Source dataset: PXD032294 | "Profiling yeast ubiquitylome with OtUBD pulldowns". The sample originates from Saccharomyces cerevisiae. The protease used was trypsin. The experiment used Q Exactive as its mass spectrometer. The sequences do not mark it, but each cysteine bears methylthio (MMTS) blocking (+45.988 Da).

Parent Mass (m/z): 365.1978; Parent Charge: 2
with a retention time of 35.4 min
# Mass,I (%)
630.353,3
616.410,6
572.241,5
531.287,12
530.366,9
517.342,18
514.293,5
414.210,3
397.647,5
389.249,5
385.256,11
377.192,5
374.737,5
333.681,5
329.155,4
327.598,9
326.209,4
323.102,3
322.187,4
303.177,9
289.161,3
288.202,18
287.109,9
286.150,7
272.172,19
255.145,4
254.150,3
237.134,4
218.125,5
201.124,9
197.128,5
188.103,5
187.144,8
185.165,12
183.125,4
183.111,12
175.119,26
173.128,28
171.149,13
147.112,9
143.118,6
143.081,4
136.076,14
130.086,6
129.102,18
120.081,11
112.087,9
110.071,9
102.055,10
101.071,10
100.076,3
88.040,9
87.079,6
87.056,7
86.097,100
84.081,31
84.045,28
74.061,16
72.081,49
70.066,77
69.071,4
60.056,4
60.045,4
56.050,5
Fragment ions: 60.05 [a1] | 70.07 [immonium P] | 84.05 [immonium E-H2O] | 86.10 [immonium L/I] | 102.06 [immonium E] | 112.09 [immonium R-NH3] | 175.12 [y1] | 255.15 [y2-NH3] | 272.17 [y2] | 385.26 [y3]
Sequence: SGEAIPR (confidence 0.85); something else (confidence 0.15)
Modifications: none
Chemical formula: C30H52N10O11
Calculated mass: 728.3817 Da
Intensity explained: 37%
Backbone bonds with an ion: 3 of 6
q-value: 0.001
Taxon: Saccharomyces cerevisiae
Precursor neutral mass: 728.381 Da